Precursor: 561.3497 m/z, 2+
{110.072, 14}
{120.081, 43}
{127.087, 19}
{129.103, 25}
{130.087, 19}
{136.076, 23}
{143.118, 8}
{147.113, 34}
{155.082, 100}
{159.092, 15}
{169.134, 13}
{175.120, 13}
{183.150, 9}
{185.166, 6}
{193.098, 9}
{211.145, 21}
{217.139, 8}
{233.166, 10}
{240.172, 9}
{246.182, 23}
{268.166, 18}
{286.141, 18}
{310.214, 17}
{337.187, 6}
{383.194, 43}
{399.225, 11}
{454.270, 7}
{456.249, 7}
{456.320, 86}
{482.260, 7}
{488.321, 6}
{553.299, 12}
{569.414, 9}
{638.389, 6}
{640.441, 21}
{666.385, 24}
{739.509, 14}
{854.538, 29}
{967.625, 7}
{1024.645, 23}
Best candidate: PGIDVALPLVK (99%)
Chemical formula: C53H92N12O14
Calculated mass: 1120.6856 Da
Backbone bonds with an ion: 9 of 10
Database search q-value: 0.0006
Measured neutral mass: 1120.685 Da
Order taken from the database: P8-L9
Assigned peaks: {"y1": 147.113, "y2": 246.182, "y4": 456.320, "y6": 640.441, "y7": 739.509, "y8": 854.538, "y9": 967.625, "y10": 1024.645, "b2": 155.082, "b3": 268.166, "b4": 383.194, "b5": 482.260, "b6": 553.299, "b7": 666.385, "y1-H2O": 129.103, "y1-NH3": 130.087, "a2": 127.087, "a3": 240.172, "a5": 454.270, "a7": 638.389, "internal LP-CO": 183.150, "internal LP": 211.145, "internal GID": 286.141, "internal PLV": 310.214, "internal IDVA": 399.225}

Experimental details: Digested with trypsin. Precursor fragmentation: HCD.